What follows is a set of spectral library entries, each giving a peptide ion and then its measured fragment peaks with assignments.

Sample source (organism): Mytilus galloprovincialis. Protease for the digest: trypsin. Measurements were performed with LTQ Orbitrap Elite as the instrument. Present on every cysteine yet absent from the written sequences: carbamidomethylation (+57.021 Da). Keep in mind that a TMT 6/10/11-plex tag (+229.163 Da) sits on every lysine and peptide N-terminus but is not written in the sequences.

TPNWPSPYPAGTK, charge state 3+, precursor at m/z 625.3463
BEGIN PEAKS
110.071 (104)
120.081 (124)
136.076 (190) imm. Y
141.102 (154) int(PA-CO)
159.092 (525) imm. W
167.082 (181)
169.097 (127) int(PA)
175.119 (90)
188.160 (88)
196.144 (83)
212.103 (133) int(PN)
214.155 (186)
230.170 (812) tag ion
233.129 (302)
248.181 (104)
253.242 (455)
253.254 (446)
255.249 (454)
255.261 (452)
257.255 (493)
259.122 (165)
259.262 (476)
259.274 (1000)
303.223 (127) a_1
331.218 (600) b_1
376.276 (364) y_1
459.313 (201) y_2-H2O
514.319 (144) a_3
516.335 (270) y_3-H2O
534.345 (250) y_3
542.313 (969) b_3
587.372 (337) y_4-H2O
605.382 (371) y_4
684.425 (466) y_5-H2O
700.398 (724) a_4
702.435 (492) y_5
728.393 (651) b_4
748.474 (110)
894.467 (121) b_6-H2O
912.479 (232) b_6
END PEAKS
Match confidence: 99%